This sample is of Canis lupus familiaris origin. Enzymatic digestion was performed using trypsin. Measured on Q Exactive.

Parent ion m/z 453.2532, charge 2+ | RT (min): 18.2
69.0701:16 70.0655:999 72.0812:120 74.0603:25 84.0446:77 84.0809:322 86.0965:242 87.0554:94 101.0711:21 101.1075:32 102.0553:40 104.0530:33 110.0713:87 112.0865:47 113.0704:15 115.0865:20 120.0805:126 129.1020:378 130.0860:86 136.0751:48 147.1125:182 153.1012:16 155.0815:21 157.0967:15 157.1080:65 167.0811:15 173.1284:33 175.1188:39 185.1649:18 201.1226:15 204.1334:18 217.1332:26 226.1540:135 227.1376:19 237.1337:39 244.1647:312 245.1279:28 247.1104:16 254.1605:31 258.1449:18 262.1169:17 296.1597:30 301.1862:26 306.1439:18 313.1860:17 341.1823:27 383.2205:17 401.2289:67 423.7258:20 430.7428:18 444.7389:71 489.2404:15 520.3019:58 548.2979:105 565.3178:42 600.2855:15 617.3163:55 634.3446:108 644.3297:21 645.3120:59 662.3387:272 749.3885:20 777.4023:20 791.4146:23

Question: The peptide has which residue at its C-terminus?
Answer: K = lysine.

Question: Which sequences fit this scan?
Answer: RPFFNPK (firm)

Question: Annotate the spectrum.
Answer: imm(P) at 70.0655, imm(K-NH3) at 84.0809, imm(N) at 87.0554, imm(K) at 101.1075, imm(R-NH3) at 112.0865, imm(F) at 120.0805, y1-H2O at 129.1020, y1-NH3 at 130.0860, y1 at 147.1125, int PF-CO at 217.1332, y2-H2O at 226.1540, y2-NH3 at 227.1376, b2-NH3 at 237.1337, y2 at 244.1647, int PF at 245.1279, b2 at 254.1605, int FN at 262.1169, y3-NH3 at 341.1823, b3-H2O at 383.2205, b3 at 401.2289, precursor-NH3(2+) at 444.7389, a4 at 520.3019, b4 at 548.2979, a5 at 634.3446, b5-H2O at 644.3297, b5-NH3 at 645.3120, b5 at 662.3387

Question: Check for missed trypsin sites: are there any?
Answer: None were missed.

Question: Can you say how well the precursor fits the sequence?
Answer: Error -0.1 ppm vs. calculated m/z 453.2532.